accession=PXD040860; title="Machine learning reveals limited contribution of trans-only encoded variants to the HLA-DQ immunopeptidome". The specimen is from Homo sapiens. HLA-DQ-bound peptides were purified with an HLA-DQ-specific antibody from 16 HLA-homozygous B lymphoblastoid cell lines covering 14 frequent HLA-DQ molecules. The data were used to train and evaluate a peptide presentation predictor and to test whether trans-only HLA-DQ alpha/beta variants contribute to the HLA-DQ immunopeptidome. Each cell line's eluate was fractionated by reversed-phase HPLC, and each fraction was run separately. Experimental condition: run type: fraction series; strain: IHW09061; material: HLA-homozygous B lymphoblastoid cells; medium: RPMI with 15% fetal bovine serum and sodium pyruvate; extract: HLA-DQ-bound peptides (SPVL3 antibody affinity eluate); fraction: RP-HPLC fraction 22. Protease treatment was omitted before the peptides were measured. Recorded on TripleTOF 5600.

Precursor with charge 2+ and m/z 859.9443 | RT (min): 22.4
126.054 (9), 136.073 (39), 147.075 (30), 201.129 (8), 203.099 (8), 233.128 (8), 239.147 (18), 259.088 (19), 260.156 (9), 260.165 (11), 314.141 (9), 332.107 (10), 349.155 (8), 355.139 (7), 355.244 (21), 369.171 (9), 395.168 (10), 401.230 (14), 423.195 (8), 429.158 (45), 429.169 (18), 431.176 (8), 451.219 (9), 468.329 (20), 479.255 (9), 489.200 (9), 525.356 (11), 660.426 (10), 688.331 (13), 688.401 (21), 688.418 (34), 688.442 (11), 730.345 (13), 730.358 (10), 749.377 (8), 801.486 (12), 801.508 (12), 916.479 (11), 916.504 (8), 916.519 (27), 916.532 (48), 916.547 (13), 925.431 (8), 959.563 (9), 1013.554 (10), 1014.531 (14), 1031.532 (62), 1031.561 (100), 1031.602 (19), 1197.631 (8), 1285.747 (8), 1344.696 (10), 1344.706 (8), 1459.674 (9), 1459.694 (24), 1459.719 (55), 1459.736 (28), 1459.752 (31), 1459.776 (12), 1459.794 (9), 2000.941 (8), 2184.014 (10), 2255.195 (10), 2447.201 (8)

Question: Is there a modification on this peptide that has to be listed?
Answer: None to report.

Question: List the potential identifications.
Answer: RVVLGYLDDPSEDIQ
Probability: 99%
Also possible: none

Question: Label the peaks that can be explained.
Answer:
Y immonium	136.073
y_1	147.075
b_2-17	239.147
y_2	260.156
int SED	332.107
b_3	355.244
int DPSE	429.158
b_4	468.329
b_5	525.356
a_6	660.426
y_6	688.331
b_6	688.418
b_13(2+)	730.358
b_7	801.508
b_8	916.519
b_9-18	1013.554
b_9-17	1014.531
b_9	1031.561
b_11-18	1197.631
b_12	1344.696
b_13	1459.694

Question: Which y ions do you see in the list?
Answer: y1, y2 and y6.

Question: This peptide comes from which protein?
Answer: Phospholipase D1 (PLD1, Q13393), residues 961 to 975.

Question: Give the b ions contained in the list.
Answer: b3, b4, b5, b6, b7, b8, b9, b12 and b13.